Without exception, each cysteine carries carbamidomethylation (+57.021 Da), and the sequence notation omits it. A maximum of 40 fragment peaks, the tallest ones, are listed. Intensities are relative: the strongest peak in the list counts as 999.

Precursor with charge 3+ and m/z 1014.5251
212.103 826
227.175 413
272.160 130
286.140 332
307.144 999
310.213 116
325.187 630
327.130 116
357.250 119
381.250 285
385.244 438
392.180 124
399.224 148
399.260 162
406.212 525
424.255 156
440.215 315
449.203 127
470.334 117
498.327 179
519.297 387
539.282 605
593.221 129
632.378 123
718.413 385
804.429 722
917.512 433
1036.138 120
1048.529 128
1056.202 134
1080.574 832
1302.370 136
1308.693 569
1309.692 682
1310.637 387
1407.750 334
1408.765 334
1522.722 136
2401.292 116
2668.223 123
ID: IITAVGYSGADFDPNLVDIYIGDLLVCK
How sure: almost certain, 99%
Modified residues: only the fixed ones
Theoretical neutral mass: 3040.5467 Da
Mass error: +2.2 ppm
Backbone bonds with an ion: 15 of 27
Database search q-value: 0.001
Protein's organism: Acetivibrio thermocellus
Stretches of unproven order: T3-A4, G6-Y7, S8-D11, F12-D13, P14-L16, D18-I19, G22-D23, C27-K28
Assigned peaks: 307.144 y2, 406.212 y3, 519.297 y4, 632.378 y5, 804.429 y7, 917.512 y8, 1080.574 y9, 1308.693 y11, 1407.750 y12, 227.175 b2, 399.260 b4, 498.327 b5, 718.413 b7, 1048.529 b11, 1310.637 b13, 310.213 b3-H2O, 381.250 b4-H2O, 470.334 a5, 212.103 int. PN, 272.160 int. TAV, 286.140 int. IGD, 325.187 int. PNL, 327.130 int. DPN, 385.244 int. ITAV, 392.180 int. DIY, 399.224 int. IGDL, 424.255 int. PNLV, 440.215 int. DPNL, 449.203 int. YIGD, 539.282 int. PNLVD, 1309.692 y11 isotope, 1408.765 y12 isotope

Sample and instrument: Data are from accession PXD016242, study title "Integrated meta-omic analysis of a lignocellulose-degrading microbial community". Proteolysis: trypsin. Mass spectrometer: Q Exactive. Fragmentation method: HCD.